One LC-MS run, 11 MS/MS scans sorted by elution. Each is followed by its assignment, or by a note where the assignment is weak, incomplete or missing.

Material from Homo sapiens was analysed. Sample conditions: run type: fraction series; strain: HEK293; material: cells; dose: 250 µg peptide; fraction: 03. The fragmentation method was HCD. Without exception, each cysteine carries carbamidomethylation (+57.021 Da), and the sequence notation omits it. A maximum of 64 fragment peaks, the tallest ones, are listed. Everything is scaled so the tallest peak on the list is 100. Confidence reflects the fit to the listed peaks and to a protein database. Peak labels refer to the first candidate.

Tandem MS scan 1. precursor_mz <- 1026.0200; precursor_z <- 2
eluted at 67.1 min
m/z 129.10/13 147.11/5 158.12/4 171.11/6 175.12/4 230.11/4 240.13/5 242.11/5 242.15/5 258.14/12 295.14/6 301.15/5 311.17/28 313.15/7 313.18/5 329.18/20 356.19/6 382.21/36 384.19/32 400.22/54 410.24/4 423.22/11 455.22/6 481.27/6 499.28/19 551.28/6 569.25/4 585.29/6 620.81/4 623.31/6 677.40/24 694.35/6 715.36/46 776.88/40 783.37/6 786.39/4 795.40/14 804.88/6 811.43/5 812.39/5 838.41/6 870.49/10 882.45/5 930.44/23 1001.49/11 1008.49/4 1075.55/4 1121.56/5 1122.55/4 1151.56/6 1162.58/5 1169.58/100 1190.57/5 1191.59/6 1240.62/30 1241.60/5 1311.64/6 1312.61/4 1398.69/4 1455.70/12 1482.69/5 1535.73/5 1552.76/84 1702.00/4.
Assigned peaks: 147.11 -> y1 +K, 715.36 -> y7, 786.39 -> y8 +A, 930.44 -> y10 +GS, 1001.49 -> y11 +A, 1169.58 -> y13 +PA, 585.29 -> y13²⁺, 1240.62 -> y14 +A, 620.81 -> y14²⁺, 1311.64 -> y15 +A, 1398.69 -> y16 +S, 1455.70 -> y17 +G, 1552.76 -> y18 +P, 776.88 -> y18²⁺, 812.39 -> y19²⁺ +A, 171.11 -> b2 +VA, 499.28 -> b6, 811.43 -> b10, 129.10 -> y1-H2O, 258.14 -> y2-H2O, 1151.56 -> y13-H2O, 1535.73 -> y18-NH3, 882.45 -> y21-H2O²⁺, 410.24 -> b5-H2O, 481.27 -> b6-H2O, 230.11 -> int SAA, 240.13 -> int AAP, 242.11 -> int PGS, 311.17 -> int AAPA, 313.15 -> int APGS, 329.18 -> int AVSA, 384.19 -> int PGSAA, 569.25 -> int PAAAEE
Possible identities:
  VAVSAAPGSAAPAAGSAPAAAEEK [0.99]
Mods: none | Precursor mass error: -3.7 ppm

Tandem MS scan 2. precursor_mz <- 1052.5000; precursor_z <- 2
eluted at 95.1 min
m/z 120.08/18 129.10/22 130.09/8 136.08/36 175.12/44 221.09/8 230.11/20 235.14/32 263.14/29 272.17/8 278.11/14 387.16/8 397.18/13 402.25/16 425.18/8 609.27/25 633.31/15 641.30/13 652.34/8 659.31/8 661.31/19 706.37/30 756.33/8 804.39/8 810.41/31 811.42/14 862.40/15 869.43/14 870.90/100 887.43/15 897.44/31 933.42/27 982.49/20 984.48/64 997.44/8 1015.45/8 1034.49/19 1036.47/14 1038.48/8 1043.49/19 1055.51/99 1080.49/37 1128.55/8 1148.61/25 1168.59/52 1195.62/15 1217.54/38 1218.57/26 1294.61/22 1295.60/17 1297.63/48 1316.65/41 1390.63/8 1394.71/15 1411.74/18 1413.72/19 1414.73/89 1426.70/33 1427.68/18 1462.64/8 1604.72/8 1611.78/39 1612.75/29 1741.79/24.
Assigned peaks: 175.12 -> y1 +R, 402.25 -> y3 +LN, 652.34 -> y5 +SY, 810.41 -> y7 +GT, 897.44 -> y8 +S, 984.48 -> y9 +S, 1055.51 -> y10 +A, 1168.59 -> y11 +I, 1297.63 -> y12 +E, 1426.70 -> y13 +E, 1611.78 -> y15 +GQ, 263.14 -> b2 +YV, 1038.48 -> y10-NH3, 659.31 -> b6-H2O, 235.14 -> a2, 1043.49 -> parent-NH3²⁺, 136.08 -> imm Y
Possible identities:
  YVTQGQEEIASSGTSYLNR picked at isotope +1 [0.90]
Mods: none

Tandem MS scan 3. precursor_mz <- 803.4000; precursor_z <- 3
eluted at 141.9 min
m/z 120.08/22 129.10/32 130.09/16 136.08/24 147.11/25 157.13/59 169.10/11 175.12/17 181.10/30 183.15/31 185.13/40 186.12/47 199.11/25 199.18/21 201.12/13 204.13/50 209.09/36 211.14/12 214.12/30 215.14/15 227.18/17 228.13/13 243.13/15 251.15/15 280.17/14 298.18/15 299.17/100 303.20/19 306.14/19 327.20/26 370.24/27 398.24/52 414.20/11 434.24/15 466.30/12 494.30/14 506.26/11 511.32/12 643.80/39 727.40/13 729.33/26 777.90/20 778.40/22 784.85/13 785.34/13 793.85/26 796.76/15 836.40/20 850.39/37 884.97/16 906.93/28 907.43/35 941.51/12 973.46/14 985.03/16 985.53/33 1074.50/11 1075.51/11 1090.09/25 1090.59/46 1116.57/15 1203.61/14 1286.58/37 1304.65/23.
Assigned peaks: 147.11 -> y1 +K, 204.13 -> y2 +G, 303.20 -> y3 +V, 434.24 -> y4 +M, 836.40 -> y7 +SWE, 973.46 -> y8 +H, 1074.50 -> y9 +T, 1286.58 -> y11 +PD, 643.80 -> y11²⁺, 729.33 -> y13²⁺ +GN, 793.85 -> y14²⁺ +E, 850.39 -> y15²⁺ +L, 906.93 -> y16²⁺ +L, 129.10 -> y1-H2O, 130.09 -> y1-NH3, 186.12 -> y2-H2O, 784.85 -> y14-H2O²⁺, 785.34 -> y14-NH3²⁺, 777.90 -> b14-H2O²⁺, 778.40 -> b14-NH3²⁺, 299.17 -> int AIN, 327.20 -> int INV, 398.24 -> int AINV, 414.20 -> int LEGN, 907.43 -> y16²⁺ isotope, 1075.51 -> y9 isotope
Possible identities:
  (ac)-RAINVLLEGNPDTHSWEMVGK [0.99]
Mods: acetylation on the N-terminus | Precursor mass error: -7.2 ppm

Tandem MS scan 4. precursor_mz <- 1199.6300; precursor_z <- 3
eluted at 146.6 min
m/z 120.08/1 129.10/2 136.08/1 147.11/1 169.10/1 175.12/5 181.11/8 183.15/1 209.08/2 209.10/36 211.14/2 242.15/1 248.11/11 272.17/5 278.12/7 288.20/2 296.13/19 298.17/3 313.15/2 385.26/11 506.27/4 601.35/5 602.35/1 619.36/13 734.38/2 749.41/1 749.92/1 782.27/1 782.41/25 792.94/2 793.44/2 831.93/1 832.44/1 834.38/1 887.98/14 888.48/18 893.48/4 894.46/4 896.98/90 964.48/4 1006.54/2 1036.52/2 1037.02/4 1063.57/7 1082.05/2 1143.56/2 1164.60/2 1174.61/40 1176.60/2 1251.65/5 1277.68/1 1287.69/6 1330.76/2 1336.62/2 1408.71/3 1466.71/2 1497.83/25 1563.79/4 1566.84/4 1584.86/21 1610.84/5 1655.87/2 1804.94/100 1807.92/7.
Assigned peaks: 175.12 -> y1 +R, 272.17 -> y2 +P, 385.26 -> y3 +I, 734.38 -> y6 +FSD, 964.48 -> y8 +TE, 1174.61 -> y10 +PI, 1287.69 -> y11 +L, 1497.83 -> y13 +PI, 749.41 -> y13²⁺, 1584.86 -> y14 +S, 792.94 -> y14²⁺, 896.98 -> y16²⁺ +HA, 1566.84 -> y14-H2O, 887.98 -> y16-H2O²⁺, 888.48 -> y16-NH3²⁺, 1251.65 -> b24-NH3²⁺, 181.11 -> int HA-CO, 183.15 -> int PI-CO, 209.10 -> int HA, 211.14 -> int PI, 278.12 -> int HAS-H2O, 296.13 -> int HAS, 298.17 -> int SPI, 120.08 -> imm F, 793.44 -> y14²⁺ isotope
Possible identities:
  ASSNESLVVNRVTGNFKHASPILPITEFSDIPR picked at isotope +1 [0.85]
  anything else [0.15]
Mods: none

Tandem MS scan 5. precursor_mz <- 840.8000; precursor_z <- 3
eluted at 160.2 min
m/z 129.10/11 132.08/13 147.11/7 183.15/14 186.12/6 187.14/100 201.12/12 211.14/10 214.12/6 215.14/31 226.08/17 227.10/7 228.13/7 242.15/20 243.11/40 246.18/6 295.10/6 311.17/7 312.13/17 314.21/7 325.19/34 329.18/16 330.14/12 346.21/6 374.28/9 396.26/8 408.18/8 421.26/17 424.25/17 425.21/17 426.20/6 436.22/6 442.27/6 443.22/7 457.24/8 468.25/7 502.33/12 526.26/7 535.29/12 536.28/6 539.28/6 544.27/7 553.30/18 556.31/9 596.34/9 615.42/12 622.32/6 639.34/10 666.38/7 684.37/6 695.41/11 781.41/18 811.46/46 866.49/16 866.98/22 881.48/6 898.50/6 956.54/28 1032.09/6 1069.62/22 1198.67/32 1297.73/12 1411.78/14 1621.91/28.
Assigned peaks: 147.11 -> y1 +K, 246.18 -> y2 +V, 374.28 -> y3 +K, 502.33 -> y4 +Q, 615.42 -> y5 +I, 421.26 -> y7²⁺ +PE, 956.54 -> y8 +D, 1069.62 -> y9 +I, 1198.67 -> y10 +E, 1297.73 -> y11 +V, 1411.78 -> y12 +N, 1621.91 -> y14 +PL, 811.46 -> y14²⁺, 1032.09 -> y18²⁺, 215.14 -> b2 +TI, 329.18 -> b3 +N, 457.24 -> b4 +Q, 544.27 -> b5 +S, 898.50 -> b8 +LLQ, 129.10 -> y1-H2O, 866.49 -> y15-H2O²⁺, 866.98 -> y15-NH3²⁺, 311.17 -> b3-H2O, 526.26 -> b5-H2O, 639.34 -> b6-H2O, 881.48 -> b8-NH3, 187.14 -> a2, 183.15 -> int PL-CO, 186.12 -> int NV-CO, 201.12 -> int SL, 211.14 -> int PL, 214.12 -> int NV, 227.10 -> int PE, 228.13 -> int IN, 242.15 -> int LQ, 243.11 -> int NQ, 312.13 -> int NQS-H2O, 314.21 -> int SLL, 325.19 -> int PLN, 330.14 -> int NQS, 424.25 -> int PLNV, 442.27 -> int QSLL, 443.22 -> int INQS, 468.25 -> int PEIQ, 553.30 -> int PLNVE, 596.34 -> int PEIQK, 666.38 -> int PLNVEI, 695.41 -> int PEIQKV
Possible identities:
  TINQSLLQPLNVEIDPEIQKVK picked at isotope +1 [0.85]
  anything else [0.15]
Mods: none

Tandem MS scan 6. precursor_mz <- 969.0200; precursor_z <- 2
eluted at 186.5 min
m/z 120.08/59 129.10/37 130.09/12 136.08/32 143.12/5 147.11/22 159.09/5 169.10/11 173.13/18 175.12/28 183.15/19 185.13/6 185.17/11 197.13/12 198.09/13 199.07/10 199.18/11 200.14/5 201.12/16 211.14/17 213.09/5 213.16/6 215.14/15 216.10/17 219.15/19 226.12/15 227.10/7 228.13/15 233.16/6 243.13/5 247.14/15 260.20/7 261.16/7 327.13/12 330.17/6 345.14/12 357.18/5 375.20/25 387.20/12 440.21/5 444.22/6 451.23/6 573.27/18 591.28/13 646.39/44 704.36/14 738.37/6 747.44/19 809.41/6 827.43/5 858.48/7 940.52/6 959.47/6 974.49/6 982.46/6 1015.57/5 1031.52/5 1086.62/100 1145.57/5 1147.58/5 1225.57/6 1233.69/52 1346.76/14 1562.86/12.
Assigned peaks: 147.11 -> y1 +K, 260.20 -> y2 +I, 646.39 -> y6, 747.44 -> y7 +T, 1086.62 -> y10 +PLE, 1233.69 -> y11 +F, 1346.76 -> y12 +I, 1562.86 -> y14 +SE, 247.14 -> b2 +FV, 375.20 -> b3 +Q, 591.28 -> b5 +SE, 704.36 -> b6 +I, 129.10 -> y1-H2O, 130.09 -> y1-NH3, 858.48 -> y8-H2O, 444.22 -> b4-H2O, 573.27 -> b5-H2O, 219.15 -> a2, 169.10 -> int PA, 183.15 -> int PL-CO, 185.13 -> int AI, 198.09 -> int QS-H2O, 200.14 -> int VQ-CO, 211.14 -> int PL, 215.14 -> int EI-CO, 216.10 -> int QS, 228.13 -> int VQ, 233.16 -> int IF-CO, 243.13 -> int EI, 261.16 -> int IF, 327.13 -> int QSE-H2O, 330.17 -> int SEI, 345.14 -> int QSE, 387.20 -> int PAFA, 120.08 -> imm F
Possible identities:
  FVQSEIFPLETPAFAIK [0.99]
Mods: none | Precursor mass error: -4.7 ppm

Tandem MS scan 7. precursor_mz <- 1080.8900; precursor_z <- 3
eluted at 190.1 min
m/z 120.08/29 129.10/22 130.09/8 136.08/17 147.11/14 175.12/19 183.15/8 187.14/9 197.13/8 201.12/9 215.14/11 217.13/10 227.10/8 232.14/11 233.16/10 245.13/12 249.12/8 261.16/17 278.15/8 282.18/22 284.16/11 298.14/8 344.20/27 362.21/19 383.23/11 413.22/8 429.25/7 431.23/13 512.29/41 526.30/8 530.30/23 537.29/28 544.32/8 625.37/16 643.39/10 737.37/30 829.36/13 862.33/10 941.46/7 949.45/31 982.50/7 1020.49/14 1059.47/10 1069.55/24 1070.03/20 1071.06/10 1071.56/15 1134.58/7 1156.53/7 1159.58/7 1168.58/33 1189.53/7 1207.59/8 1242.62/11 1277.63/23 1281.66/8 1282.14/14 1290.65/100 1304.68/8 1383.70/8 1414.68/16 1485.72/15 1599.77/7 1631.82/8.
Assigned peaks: 175.12 -> y1 +R, 537.29 -> y4 +PHQ, 737.37 -> y6 +AE, 949.45 -> y8 +PD, 1020.49 -> y9 +A, 1277.63 -> y12 +GSL, 1414.68 -> y13 +H, 1485.72 -> y14 +A, 1069.55 -> y20²⁺, 1168.58 -> y22²⁺ +PT, 1290.65 -> y24²⁺ +PF, 1383.70 -> y26²⁺ +SV, 261.16 -> b2 +IF, 362.21 -> b3 +T, 1159.58 -> y22-H2O²⁺, 1282.14 -> y24-NH3²⁺, 344.20 -> b3-H2O, 544.32 -> b5-H2O, 643.39 -> b6-H2O, 233.16 -> a2, 187.14 -> int TL-CO, 197.13 -> int VP, 201.12 -> int LS, 215.14 -> int TL, 217.13 -> int PF-CO, 227.10 -> int EP, 245.13 -> int PF, 249.12 -> int FT, 282.18 -> int LAP, 284.16 -> int SVP, 298.14 -> int AEP, 431.23 -> int SVPF, 120.08 -> imm F
Possible identities:
  IFTLSVPFPTPLEAEIAHGSLAPDAEPHQR [0.90]
Mods: none | Precursor mass error: -4.1 ppm

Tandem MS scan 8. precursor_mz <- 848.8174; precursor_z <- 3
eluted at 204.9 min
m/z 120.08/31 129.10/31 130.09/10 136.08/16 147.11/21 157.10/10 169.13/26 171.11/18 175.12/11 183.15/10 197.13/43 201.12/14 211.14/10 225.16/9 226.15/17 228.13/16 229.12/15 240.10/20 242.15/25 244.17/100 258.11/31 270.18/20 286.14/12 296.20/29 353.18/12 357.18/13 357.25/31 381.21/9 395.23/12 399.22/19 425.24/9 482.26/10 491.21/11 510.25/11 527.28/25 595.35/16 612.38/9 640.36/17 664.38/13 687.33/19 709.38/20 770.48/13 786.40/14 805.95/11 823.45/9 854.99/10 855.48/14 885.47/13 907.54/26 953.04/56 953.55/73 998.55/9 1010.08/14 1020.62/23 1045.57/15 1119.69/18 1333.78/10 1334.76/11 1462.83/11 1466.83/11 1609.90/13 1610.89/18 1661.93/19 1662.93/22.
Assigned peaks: 147.11 -> y1 +K, 244.17 -> y2 +P, 357.25 -> y3 +L, 770.48 -> y7, 907.54 -> y8 +H, 1020.62 -> y9 +L, 1119.69 -> y10 +V, 1333.78 -> y12 +DV, 1462.83 -> y13 +E, 1609.90 -> y14 +F, 854.99 -> y15²⁺ +V, 953.04 -> y17²⁺ +PV, 171.11 -> b2 +LG, 270.18 -> b3 +V, 399.22 -> b4 +E, 527.28 -> b5 +Q, 640.36 -> b6 +L, 129.10 -> y1-H2O, 130.09 -> y1-NH3, 226.15 -> y2-H2O, 381.21 -> b4-H2O, 510.25 -> b5-NH3, 286.14 -> int GVE, 296.20 -> int PVV, 357.18 -> int VEQ, 491.21 -> int VFED, 687.33 -> int PVVFED, 120.08 -> imm F, 855.48 -> y15²⁺ isotope, 953.55 -> y17²⁺ isotope, 1610.89 -> y14 isotope
Possible identities:
  LGVEQLPVVFEDVVLHQATILPK [0.99]
Mods: none | Precursor mass error: -2.3 ppm

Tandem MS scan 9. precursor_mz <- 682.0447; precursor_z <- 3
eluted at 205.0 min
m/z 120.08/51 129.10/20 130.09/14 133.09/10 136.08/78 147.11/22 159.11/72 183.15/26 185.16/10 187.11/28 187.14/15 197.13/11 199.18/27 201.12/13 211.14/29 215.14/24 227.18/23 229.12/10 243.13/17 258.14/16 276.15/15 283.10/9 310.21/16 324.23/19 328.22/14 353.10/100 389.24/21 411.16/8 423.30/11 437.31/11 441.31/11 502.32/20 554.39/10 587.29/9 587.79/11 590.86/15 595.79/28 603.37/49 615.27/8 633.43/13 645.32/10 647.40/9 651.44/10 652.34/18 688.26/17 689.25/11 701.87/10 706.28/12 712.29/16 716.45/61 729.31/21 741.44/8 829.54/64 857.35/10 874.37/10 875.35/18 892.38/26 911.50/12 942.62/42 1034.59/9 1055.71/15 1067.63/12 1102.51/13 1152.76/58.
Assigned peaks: 147.11 -> y1 +K, 276.15 -> y2 +E, 389.24 -> y3 +L, 502.32 -> y4 +L, 603.37 -> y5 +T, 716.45 -> y6 +L, 829.54 -> y7 +L, 942.62 -> y8 +L, 1055.71 -> y9 +L, 1152.76 -> y10 +P, 187.11 -> b2 +SV, 615.27 -> b6, 729.31 -> b7 +N, 892.38 -> b8 +Y, 1102.51 -> b10 +PL, 129.10 -> y1-H2O, 130.09 -> y1-NH3, 258.14 -> y2-H2O, 712.29 -> b7-NH3, 874.37 -> b8-H2O, 875.35 -> b8-NH3, 159.11 -> a2, 183.15 -> int PL-CO, 187.14 -> int LT-CO, 197.13 -> int LT-H2O, 199.18 -> int LL-CO, 201.12 -> int VE-CO, 211.14 -> int PL, 215.14 -> int LT, 227.18 -> int LL, 229.12 -> int VE, 243.13 -> int LE, 310.21 -> int LLT-H2O, 324.23 -> int PLL, 328.22 -> int LLT, 437.31 -> int PLLL, 441.31 -> int LLLT, 651.44 -> int PLLLLT, 136.08 -> imm Y
Possible identities:
  SVEGNQNYPLLLLTLLEK [0.99]
Mods: none | Precursor mass error: -6.3 ppm

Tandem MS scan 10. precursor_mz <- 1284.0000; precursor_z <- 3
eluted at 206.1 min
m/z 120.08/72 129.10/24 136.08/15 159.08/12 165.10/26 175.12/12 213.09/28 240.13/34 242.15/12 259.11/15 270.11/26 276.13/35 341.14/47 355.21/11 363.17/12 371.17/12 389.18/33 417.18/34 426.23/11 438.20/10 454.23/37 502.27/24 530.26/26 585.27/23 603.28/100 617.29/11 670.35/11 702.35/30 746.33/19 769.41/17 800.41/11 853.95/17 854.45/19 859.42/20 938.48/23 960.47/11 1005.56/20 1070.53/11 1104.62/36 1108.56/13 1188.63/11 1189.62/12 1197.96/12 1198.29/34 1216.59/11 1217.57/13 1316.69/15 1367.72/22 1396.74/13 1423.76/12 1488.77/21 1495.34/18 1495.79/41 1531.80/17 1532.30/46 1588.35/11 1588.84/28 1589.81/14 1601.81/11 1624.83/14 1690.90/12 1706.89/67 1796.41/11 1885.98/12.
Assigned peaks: 603.28 -> y5, 702.35 -> y6 +V, 938.48 -> y8 +HV, 1706.89 -> y15, 853.95 -> y15²⁺, 1188.63 -> y22²⁺, 1316.69 -> y24²⁺ +QQ, 1423.76 -> y26²⁺ +LT, 1531.80 -> y28²⁺ +SE, 1588.35 -> y29²⁺ +L, 1796.41 -> y33²⁺, 159.08 -> b2 +AS, 585.27 -> y5-H2O, 1367.72 -> y12-NH3, 1495.79 -> y13-NH3, 240.13 -> b3-H2O, 270.11 -> int PDG, 341.14 -> int PDQ, 389.18 -> int PQY, 417.18 -> int PDGF, 454.23 -> int PDQL, 530.26 -> int PDGFL, 617.29 -> int PDGFLS, 670.35 -> int PPQYIA, 120.08 -> imm F, 136.08 -> imm Y, 854.45 -> y15²⁺ isotope, 1532.30 -> y28²⁺ isotope
Possible identities:
  ASVPDGFLSELTQQLAQATGKPPQYIAVHVVPDQLM picked at isotope +1 [0.80]
  anything else [0.20]

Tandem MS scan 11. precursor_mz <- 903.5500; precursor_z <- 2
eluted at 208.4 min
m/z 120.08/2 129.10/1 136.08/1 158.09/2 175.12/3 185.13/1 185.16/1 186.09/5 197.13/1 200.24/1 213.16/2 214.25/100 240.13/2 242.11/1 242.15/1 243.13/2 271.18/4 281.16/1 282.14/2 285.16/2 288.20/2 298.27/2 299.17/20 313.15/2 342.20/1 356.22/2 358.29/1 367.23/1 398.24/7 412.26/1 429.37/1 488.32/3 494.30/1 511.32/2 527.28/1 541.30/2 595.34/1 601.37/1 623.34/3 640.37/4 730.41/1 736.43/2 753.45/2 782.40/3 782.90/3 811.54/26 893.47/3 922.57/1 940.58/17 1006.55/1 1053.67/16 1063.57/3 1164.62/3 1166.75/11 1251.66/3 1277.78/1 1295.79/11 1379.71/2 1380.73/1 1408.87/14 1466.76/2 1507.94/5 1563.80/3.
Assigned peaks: 175.12 -> y1 +R, 288.20 -> y2 +I, 488.32 -> y4 +SI, 811.54 -> y7 +PLL, 940.58 -> y8 +E, 1053.67 -> y9 +L, 1166.75 -> y10 +L, 1295.79 -> y11 +E, 1408.87 -> y12 +L, 1507.94 -> y13 +V, 186.09 -> b2 +NA, 299.17 -> b3 +L, 398.24 -> b4 +V, 511.32 -> b5 +L, 640.37 -> b6 +E, 753.45 -> b7 +L, 922.57 -> y8-H2O, 1277.78 -> y11-H2O, 281.16 -> b3-H2O, 282.14 -> b3-NH3, 494.30 -> b5-NH3, 623.34 -> b6-NH3, 736.43 -> b7-NH3, 158.09 -> a2, 271.18 -> a3, 185.13 -> int AL, 185.16 -> int LV-CO, 213.16 -> int LV, 243.13 -> int LE, 342.20 -> int VLE, 356.22 -> int LEL
Possible identities:
  NALVLELLEPLLSIIR [0.90]
Mods: none | Precursor mass error: -9.5 ppm